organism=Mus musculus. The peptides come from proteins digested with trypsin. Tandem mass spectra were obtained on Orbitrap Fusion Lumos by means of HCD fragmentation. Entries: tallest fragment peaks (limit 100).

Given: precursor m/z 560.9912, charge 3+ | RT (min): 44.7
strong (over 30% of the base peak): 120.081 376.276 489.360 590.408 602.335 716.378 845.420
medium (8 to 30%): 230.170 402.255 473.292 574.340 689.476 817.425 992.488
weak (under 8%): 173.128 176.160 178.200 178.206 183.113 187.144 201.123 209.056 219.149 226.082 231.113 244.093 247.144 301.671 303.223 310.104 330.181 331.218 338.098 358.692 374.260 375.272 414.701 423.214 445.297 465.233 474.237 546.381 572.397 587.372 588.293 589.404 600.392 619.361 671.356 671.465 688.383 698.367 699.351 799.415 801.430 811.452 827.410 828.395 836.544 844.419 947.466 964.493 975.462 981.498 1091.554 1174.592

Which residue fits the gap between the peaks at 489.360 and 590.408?
The interval measures 101.048 and matches threonine (T), residue mass 101.048.

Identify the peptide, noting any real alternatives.
1. (tmt)-TAAENEFVTLK(tmt): near certain, 99%

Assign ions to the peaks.
b_6 (845.42), y_3 (590.41), y_1 (376.28), Imm-F (120.08), b_5 (716.38), b_4 (602.34), y_2 (489.36), y_4 (689.48), b_3 (473.29), a_6 (817.43), b_7 (992.49), tag ion (230.17), b_2 (402.26), a_4 (574.34), a_7 (964.49), internal EN-H2O (226.08), a_5 (688.38), y_5 (836.54), b_1 (331.22), internal EN (244.09), internal FV-CO (219.15), b_6-NH3 (828.40), y_4-H2O (671.47), a_3 (445.30), internal VT (201.12), b_9-H2O (1174.59), b_6-H2O (827.41), y_3-H2O (572.40), b_7-NH3 (975.46), a_2 (374.26), b_5-H2O (698.37), b_8 (1091.55), b_5-NH3 (699.35), internal VT-CO (173.13), a_1 (303.22), internal VT-H2O (183.11), internal FV (247.14)

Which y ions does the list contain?
y1, y2, y3, y4 and y5.

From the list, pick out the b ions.
b1, b2, b3, b4, b5, b6, b7 and b8.

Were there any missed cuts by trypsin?
It has none.

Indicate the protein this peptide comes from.
Keratin, type II cytoskeletal 6A (Krt6a, P50446), residues 250 to 260 (other genes whose proteins hold it: 2).